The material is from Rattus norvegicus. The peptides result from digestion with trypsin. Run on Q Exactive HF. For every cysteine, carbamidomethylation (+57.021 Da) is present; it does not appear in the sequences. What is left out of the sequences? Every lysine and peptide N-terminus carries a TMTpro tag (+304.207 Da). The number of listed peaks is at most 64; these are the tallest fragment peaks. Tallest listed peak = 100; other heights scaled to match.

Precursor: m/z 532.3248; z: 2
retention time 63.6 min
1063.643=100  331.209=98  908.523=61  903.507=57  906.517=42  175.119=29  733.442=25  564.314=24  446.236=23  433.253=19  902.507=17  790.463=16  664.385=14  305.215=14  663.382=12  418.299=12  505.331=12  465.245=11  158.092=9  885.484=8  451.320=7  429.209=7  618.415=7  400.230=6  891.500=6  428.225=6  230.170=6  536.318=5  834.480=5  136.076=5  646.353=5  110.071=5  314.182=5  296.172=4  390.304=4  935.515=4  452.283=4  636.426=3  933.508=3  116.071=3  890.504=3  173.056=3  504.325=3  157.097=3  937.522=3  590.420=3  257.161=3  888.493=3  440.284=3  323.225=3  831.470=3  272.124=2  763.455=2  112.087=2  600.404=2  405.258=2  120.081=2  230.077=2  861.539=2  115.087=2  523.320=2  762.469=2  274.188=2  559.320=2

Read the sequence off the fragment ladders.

The precursor sits at m/z 532.3248 with charge 2+, so the neutral mass is 1062.635 Da.

The y series goes from the C-terminus, and its starting value is water plus a proton (19.018):
y1 175.119: +156.101 = R
y2 274.188: +99.069 = V
y3 331.209: +57.021 = G
y4 446.236: +115.027 = a gap consistent with D
y5 559.320: +113.084 = L/I
y6 646.353: +87.033 = S
Delta (MH+ - last y): 417.29 = L/I with the terminal +304.21

b series, read from the N-terminus, beginning at a proton (1.007):
b1 418.299: +417.292 = L/I with the terminal +304.21
b2 505.331: +87.032 = S
b3 618.415: +113.084 = L/I
b4 733.442: +115.027 = a gap consistent with D
b5 790.463: +57.021 = G
Subtracting water and the last b ion from MH+: 255.17 = a gap (could be R + V, in either order)

Together the steps give LSL<gap 115.027>GVR, with each open stretch written as its mass. Each L may be isoleucine.

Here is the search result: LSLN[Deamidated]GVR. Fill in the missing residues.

Gap 115.027 -> N[Deamidated] (115.027)
Its calculated mass is 1062.636 Da, and the precursor gives 1062.635.

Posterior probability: 0.99
Ions assigned: precursor (1063.643) | y3 (331.209) | y1 (175.119) | b4 (733.442) | y4 (446.236) | b5 (790.463) | tag ion (305.215) | b1 (418.299) | b2 (505.331) | y1-17 (158.092) | y4-17 (429.209) | b3 (618.415) | y4-18 (428.225) | y6 (646.353) | y3-17 (314.182) | a1 (390.304) | a3 (590.420) | y2-17 (257.161) | internal N[Deamidated]GV (272.124) | imm. R-17 (112.087) | b3-18 (600.404) | precursor-18^2 (523.320) | a5 (762.469) | y2 (274.188) | y5 (559.320)